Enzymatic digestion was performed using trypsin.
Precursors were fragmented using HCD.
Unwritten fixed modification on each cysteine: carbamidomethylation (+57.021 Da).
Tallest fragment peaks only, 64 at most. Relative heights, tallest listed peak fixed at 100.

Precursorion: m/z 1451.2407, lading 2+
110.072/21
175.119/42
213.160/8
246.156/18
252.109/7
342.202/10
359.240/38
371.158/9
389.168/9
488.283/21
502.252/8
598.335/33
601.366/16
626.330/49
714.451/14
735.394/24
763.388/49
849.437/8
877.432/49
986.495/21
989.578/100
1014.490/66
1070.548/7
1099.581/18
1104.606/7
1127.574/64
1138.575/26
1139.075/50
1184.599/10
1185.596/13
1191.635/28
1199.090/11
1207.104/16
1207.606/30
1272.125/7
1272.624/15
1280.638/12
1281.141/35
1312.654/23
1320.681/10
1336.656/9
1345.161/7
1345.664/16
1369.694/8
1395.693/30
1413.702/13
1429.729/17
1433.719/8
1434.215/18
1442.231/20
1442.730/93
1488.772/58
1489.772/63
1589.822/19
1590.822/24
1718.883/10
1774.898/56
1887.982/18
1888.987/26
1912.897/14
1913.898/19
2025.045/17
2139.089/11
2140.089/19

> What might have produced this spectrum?
IVEFHHNHIGQTPAESDFQLLEIAR, 0.99

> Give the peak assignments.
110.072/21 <imm. H>
175.119/42 <y1>
213.160/8 <b2>
246.156/18 <y2>
252.109/7 <int HN>
342.202/10 <b3>
359.240/38 <y3>
371.158/9 <?>
389.168/9 <int HHN>
488.283/21 <y4>
502.252/8 <int HNHI>
598.335/33 <a5>
601.366/16 <y5>
626.330/49 <b5>
714.451/14 <y6>
735.394/24 <a6>
763.388/49 <b6>
849.437/8 <a7>
877.432/49 <b7>
986.495/21 <a8>
989.578/100 <y8>
1014.490/66 <b8>
1070.548/7 <?>
1099.581/18 <a9>
1104.606/7 <y9>
1127.574/64 <b9>
1138.575/26 <y20^2>
1139.075/50 <y20^2 13C>
1184.599/10 <b10>
1185.596/13 <b10 13C>
1191.635/28 <y10>
1199.090/11 <b21-NH3^2>
1207.104/16 <y21^2>
1207.606/30 <b21^2>
1272.125/7 <b22^2>
1272.624/15 <b22^2 13C>
1280.638/12 <y22^2>
1281.141/35 <?>
1312.654/23 <b11>
1320.681/10 <y11>
1336.656/9 <y23-NH3^2>
1345.161/7 <y23^2>
1345.664/16 <y23^2 13C>
1369.694/8 <?>
1395.693/30 <b12-H2O>
1413.702/13 <b12>
1429.729/17 <?>
1433.719/8 <?>
1434.215/18 <?>
1442.231/20 <p-H2O^2>
1442.730/93 <p-NH3^2>
1488.772/58 <y13>
1489.772/63 <y13 13C>
1589.822/19 <y14>
1590.822/24 <y14 13C>
1718.883/10 <?>
1774.898/56 <y16>
1887.982/18 <y17>
1888.987/26 <y17 13C>
1912.897/14 <b17>
1913.898/19 <b17 13C>
2025.045/17 <y18>
2139.089/11 <y19>
2140.089/19 <y19 13C>

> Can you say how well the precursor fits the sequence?
Theoretical m/z 1451.2357; mass error +3.4 ppm.